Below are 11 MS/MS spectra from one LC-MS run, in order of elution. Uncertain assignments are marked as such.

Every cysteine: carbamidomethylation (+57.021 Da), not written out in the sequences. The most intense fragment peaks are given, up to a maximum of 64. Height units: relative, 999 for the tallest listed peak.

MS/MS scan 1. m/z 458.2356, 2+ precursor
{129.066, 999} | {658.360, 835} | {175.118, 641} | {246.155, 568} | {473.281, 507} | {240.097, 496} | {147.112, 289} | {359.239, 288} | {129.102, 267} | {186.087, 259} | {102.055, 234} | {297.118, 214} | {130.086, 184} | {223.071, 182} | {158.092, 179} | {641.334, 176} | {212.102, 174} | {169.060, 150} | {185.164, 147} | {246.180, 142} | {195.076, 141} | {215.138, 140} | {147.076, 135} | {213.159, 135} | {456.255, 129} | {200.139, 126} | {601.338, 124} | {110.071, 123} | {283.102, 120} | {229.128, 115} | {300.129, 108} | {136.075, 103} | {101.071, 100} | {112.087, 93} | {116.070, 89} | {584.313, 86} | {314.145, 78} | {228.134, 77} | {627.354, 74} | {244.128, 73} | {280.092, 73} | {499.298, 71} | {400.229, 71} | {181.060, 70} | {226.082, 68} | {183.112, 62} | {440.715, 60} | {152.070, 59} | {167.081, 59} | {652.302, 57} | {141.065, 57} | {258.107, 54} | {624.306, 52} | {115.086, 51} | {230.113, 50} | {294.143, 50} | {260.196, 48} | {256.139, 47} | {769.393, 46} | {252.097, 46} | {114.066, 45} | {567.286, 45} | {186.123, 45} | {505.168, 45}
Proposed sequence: EQGQNLAR [0.98]
Modified residues: none | Precursor mass error: -0.4 ppm | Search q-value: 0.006
Assigned peaks:
imm Q: 101.07
a1: 102.06
imm R-NH3: 112.09
y1-NH3: 158.09
y1: 175.12
int(QG): 186.09
int(NL-CO): 200.14
int(NL): 228.13
y2-NH3: 229.13
a2: 230.11
b2-H2O: 240.10
y2: 246.16
b2: 258.11
b3-H2O: 297.12
int(GQN): 300.13
int(QGQ): 314.15
y3: 359.24
y4-NH3: 456.26
y4: 473.28
y5-NH3: 584.31
y5: 601.34
y6-NH3: 641.33
b6-H2O: 652.30
y6: 658.36
y7-NH3: 769.39

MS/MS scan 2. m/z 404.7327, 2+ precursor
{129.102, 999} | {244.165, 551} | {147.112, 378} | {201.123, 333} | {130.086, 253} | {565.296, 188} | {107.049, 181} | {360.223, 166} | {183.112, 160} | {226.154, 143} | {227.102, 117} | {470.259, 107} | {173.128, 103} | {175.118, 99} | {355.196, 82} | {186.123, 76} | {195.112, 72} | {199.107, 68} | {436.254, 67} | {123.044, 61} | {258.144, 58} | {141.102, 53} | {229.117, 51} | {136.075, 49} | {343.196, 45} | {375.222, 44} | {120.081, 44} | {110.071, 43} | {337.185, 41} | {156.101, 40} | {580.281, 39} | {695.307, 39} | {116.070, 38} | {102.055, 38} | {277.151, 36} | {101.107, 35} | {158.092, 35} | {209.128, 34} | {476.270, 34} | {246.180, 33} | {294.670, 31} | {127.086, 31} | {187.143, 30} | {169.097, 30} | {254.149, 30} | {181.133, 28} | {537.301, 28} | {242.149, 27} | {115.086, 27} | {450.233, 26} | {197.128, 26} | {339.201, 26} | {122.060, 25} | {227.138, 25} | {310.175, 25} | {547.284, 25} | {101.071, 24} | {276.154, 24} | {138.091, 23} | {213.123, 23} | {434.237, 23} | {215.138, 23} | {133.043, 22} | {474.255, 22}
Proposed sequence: QPIPEPK [0.50]
Assigned peaks:
a1: 101.07
imm K: 101.11
imm E: 102.06
y1-H2O: 129.10
y1-NH3: 130.09
y1: 147.11
y2-H2O: 226.15
y2-NH3: 227.14
y2: 244.17
b3: 339.20
y3-H2O: 355.20
b4: 436.25
y4: 470.26
a5: 537.30
b5-H2O: 547.28
b5: 565.30

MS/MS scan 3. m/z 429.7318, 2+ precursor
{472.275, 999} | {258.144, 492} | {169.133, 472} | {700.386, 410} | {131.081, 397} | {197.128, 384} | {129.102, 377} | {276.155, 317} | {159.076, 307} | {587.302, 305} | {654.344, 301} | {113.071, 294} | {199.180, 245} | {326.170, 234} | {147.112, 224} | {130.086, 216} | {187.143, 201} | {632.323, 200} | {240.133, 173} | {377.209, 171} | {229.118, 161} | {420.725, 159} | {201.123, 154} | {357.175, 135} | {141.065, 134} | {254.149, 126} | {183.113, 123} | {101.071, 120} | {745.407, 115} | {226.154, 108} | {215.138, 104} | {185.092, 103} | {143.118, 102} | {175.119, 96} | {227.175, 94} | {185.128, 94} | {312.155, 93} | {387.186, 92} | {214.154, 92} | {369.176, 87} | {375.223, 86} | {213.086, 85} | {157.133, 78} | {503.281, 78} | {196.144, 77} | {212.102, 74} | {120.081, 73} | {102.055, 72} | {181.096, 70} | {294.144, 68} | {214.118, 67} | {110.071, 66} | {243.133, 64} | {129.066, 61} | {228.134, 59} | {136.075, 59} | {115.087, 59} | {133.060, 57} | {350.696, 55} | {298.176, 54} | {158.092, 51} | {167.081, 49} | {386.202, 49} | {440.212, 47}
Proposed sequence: GTLDPVEK [0.95]
Modified residues: none | Precursor mass error: -0.5 ppm | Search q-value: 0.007
Assigned peaks:
imm E: 102.06
y1-H2O: 129.10
y1-NH3: 130.09
a2: 131.08
b2-H2O: 141.07
y1: 147.11
b2: 159.08
int(PV-CO): 169.13
int(DP-CO): 185.09
int(TL-CO): 187.14
int(PV): 197.13
int(LD-CO): 201.12
int(DP): 213.09
int(TL): 215.14
int(LD): 229.12
b3-H2O: 254.15
y2-H2O: 258.14
y2: 276.16
int(DPV): 312.16
int(LDP): 326.17
y6++: 350.70
b4-H2O: 369.18
y3: 375.22
b4: 387.19
prec-H2O++: 420.73
y4: 472.28
y5: 587.30
y6: 700.39

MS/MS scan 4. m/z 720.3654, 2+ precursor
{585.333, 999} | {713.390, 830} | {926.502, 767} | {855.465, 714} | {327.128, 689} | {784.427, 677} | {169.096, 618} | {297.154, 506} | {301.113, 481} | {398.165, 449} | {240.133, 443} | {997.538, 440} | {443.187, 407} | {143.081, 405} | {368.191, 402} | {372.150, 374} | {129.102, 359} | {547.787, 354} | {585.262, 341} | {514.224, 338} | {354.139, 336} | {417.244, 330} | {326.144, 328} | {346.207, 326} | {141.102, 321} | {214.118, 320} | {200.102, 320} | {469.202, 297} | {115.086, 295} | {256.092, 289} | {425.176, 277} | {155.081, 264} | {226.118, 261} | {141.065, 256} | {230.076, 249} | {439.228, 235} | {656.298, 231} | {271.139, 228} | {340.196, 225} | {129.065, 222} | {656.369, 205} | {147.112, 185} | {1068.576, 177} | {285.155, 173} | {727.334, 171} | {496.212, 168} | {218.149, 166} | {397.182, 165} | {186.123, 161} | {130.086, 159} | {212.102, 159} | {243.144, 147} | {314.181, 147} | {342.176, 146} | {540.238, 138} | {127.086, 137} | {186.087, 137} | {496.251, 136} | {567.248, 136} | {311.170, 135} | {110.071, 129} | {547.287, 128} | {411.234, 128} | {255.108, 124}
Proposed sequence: AGADGARGLPGDTGPK [0.30]; alternatively AGADGAGRLPGDTGPK [0.05]
The peaks leave doubt about the order of one residue pair.
Assigned peaks (best match):
b2: 129.07
y1-H2O: 129.10
y1-NH3: 130.09
y1: 147.11
b3: 200.10
b5-H2O: 354.14
b5: 372.15
b6-H2O: 425.18
b6: 443.19
y10: 997.54
y11: 1068.58

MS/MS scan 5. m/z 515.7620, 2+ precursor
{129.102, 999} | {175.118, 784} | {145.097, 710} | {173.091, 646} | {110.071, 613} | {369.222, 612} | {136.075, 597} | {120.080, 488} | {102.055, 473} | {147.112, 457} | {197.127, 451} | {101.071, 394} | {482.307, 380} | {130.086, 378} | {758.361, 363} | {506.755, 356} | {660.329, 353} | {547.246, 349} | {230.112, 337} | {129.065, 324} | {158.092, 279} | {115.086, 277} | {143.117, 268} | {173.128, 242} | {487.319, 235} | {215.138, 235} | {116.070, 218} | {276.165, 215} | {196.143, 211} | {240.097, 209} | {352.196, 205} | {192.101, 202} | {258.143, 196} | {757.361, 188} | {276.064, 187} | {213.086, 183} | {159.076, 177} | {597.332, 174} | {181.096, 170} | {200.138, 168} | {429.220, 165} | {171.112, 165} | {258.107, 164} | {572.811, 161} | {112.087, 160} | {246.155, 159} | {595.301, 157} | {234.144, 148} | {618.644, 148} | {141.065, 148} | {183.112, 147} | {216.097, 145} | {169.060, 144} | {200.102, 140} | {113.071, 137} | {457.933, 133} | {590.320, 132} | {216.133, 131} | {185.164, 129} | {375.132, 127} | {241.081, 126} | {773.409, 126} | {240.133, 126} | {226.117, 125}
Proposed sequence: EQILGDEAR [0.80]
Assigned peaks:
imm Q: 101.07
a1: 102.06
imm R-NH3: 112.09
y1-NH3: 158.09
y1: 175.12
a2: 230.11
b2-H2O: 240.10
b2-NH3: 241.08
y2: 246.16
b2: 258.11
prec-H2O++: 506.76
y5: 547.25
y6: 660.33
y7: 773.41
Probable co-eluting peptide: TAVCDIPPR/2 at m/z 514.76, with b2 173.09, y3 369.22, y4 482.31, y5 597.33, y6 757.36

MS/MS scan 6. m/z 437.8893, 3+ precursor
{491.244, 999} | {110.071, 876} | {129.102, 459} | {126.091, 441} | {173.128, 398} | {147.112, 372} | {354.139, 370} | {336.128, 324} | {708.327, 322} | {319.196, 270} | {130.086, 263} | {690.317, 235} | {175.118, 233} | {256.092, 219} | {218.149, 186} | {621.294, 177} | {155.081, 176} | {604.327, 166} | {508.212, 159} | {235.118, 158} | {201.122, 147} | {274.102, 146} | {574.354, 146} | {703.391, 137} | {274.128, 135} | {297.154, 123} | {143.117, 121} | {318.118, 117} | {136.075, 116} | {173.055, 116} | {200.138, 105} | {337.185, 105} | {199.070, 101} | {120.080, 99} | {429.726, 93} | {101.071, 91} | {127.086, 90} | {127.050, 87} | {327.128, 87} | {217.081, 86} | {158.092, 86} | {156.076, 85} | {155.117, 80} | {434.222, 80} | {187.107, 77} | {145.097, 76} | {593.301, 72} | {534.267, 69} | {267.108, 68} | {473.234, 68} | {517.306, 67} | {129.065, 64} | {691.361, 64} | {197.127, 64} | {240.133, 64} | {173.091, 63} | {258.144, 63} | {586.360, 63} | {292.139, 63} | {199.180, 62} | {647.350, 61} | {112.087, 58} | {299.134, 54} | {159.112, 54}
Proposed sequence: QWQQHIQSEK [0.30]
Assigned peaks:
a1: 101.07
imm H: 110.07
y1-H2O: 129.10
y1-NH3: 130.09
y1: 147.11
y3-H2O++: 173.09
y2-H2O: 258.14
y4-H2O: 473.23
y4: 491.24
y5: 604.33
b5-H2O: 690.32
b5: 708.33

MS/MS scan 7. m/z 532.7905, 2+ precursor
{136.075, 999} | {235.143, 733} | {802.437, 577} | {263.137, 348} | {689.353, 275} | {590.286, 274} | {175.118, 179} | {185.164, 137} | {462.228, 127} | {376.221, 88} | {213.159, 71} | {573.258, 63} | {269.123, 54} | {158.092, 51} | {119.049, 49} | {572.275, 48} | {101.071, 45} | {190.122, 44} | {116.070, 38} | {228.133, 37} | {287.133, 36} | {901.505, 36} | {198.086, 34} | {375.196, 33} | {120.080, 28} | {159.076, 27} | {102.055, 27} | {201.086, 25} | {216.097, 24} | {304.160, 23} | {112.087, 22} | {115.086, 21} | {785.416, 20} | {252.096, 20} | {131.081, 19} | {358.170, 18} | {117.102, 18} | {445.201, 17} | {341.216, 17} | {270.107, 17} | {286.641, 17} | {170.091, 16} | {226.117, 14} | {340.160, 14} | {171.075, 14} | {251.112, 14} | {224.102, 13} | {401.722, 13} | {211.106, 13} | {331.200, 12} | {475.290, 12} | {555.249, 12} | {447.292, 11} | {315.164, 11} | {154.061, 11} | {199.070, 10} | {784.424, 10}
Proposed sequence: no reliable match

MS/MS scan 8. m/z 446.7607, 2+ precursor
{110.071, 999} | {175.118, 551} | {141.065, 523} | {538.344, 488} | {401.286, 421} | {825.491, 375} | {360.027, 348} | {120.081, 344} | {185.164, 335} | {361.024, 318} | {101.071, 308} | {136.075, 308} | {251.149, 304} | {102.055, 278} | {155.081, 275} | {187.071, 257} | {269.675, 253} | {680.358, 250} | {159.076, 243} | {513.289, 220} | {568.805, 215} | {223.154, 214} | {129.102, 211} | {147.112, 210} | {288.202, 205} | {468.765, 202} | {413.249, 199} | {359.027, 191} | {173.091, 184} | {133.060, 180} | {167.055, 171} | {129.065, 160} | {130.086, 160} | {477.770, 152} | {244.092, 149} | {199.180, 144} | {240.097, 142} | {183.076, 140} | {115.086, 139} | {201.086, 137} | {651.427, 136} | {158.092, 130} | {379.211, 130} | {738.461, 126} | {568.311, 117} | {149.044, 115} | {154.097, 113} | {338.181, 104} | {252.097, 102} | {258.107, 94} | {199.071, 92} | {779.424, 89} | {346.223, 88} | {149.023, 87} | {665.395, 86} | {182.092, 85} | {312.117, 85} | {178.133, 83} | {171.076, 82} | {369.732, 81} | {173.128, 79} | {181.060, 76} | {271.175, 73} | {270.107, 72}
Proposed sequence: LVAGEYLK [0.60]
Assigned peaks:
imm E: 102.06
y1-H2O: 129.10
y1-NH3: 130.09
imm Y: 136.08
y1: 147.11
a2: 185.16
y6: 680.36
y7: 779.42
Probable co-eluting peptide: ADQAESSLHLIR/3 at m/z 447.24, with y1 175.12, b2 187.07, y2 288.20, y3 401.29, y4 538.34, y5 651.43, y6 738.46, y7 825.49

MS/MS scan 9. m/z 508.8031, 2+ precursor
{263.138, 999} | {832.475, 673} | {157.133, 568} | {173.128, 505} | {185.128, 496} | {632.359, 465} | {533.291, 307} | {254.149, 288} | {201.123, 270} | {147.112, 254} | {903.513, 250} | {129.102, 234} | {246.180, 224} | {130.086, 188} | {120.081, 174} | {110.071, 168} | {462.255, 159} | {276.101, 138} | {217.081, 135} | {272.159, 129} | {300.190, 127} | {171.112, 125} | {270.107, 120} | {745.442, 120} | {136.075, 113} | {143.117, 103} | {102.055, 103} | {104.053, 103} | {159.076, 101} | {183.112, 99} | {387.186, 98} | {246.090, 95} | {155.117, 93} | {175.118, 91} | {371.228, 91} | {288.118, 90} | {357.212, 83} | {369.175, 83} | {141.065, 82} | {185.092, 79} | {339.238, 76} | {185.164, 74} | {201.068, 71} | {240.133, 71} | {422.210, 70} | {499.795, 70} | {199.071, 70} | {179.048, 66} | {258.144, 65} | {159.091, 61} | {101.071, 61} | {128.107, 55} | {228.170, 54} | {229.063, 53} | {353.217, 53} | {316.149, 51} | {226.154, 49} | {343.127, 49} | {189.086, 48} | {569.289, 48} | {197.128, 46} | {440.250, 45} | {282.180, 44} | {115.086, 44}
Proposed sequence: LSALEKDIK [0.75]
Assigned peaks:
imm E: 102.06
y1-H2O: 129.10
y1-NH3: 130.09
y1: 147.11
a2: 173.13
b2-H2O: 183.11
b2: 201.12
b3-H2O: 254.15
b3: 272.16
int(LEK-H2O): 353.22
y3-H2O: 357.21
int(LEK): 371.23
prec-H2O++: 499.80
y5: 632.36
y6: 745.44
y8: 903.51

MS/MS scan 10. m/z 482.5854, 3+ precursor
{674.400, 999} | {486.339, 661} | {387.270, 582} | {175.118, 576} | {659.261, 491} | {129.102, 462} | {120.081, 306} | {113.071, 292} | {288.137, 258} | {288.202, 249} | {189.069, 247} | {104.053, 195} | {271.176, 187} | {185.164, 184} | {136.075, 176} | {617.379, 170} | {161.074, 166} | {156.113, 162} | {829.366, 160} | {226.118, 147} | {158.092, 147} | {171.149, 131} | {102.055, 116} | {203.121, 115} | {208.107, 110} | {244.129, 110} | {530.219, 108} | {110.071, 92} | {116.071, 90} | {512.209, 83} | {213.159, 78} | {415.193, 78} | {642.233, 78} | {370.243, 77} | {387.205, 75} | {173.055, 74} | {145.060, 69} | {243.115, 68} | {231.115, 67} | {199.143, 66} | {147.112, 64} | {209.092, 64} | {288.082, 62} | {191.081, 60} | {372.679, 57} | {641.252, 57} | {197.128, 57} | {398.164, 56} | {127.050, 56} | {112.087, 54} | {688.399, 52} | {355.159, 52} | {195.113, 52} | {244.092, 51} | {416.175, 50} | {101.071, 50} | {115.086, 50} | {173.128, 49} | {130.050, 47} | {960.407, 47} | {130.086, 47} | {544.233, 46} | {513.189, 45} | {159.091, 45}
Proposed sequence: EREEDILLWSR [0.65]
Assigned peaks:
a1: 102.06
imm R-NH3: 112.09
y1-NH3: 158.09
imm W: 159.09
y1: 175.12
int(LWS): 387.21
b3-NH3: 398.16
b3: 415.19
int(REED): 530.22
b4: 544.23
b5-H2O: 641.25
b5-NH3: 642.23
b5: 659.26
y5: 674.40

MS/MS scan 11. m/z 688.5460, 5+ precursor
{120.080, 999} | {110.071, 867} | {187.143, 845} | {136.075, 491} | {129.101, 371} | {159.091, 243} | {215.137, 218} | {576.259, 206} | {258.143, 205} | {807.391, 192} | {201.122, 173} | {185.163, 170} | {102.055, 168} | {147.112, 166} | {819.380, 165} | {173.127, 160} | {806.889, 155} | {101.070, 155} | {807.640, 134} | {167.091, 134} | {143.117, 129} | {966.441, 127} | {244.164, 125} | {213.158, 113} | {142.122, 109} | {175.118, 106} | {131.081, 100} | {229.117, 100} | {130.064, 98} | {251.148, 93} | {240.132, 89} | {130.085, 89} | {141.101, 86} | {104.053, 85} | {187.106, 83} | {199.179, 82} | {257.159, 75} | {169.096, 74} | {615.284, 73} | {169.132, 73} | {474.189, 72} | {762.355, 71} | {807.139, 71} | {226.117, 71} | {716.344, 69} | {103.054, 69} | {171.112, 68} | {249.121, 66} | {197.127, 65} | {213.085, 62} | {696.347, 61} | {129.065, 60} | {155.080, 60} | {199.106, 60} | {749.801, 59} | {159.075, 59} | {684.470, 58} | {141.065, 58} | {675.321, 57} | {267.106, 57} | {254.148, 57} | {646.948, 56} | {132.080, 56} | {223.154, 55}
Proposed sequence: TIFTGHTAVVEDVSWHLLHESLFGSVADDQK [0.60]
Assigned peaks:
imm Q: 101.07
imm E: 102.06
imm H: 110.07
imm F: 120.08
y1-H2O: 129.10
y1-NH3: 130.09
int(TG-CO): 131.08
int(TG-H2O): 141.07
int(AV-CO): 143.12
y1: 147.11
int(TG): 159.08
imm W: 159.09
int(VS-H2O): 169.10
int(AV): 171.11
int(SL-CO): 173.13
int(VS): 187.11
a2: 187.14
b2-H2O: 197.13
int(SL): 201.12
b2: 215.14
int(HL-CO): 223.15
int(VE): 229.12
int(FT): 249.12
int(HL): 251.15
y2-H2O: 257.16
y2-NH3: 258.14
int(HE): 267.11
y5: 576.26
y6: 675.32
y7: 762.36
y8: 819.38
y9: 966.44

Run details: Cleaved with trypsin. For these measurements the instrument was Q Exactive and fragmentation was done by HCD.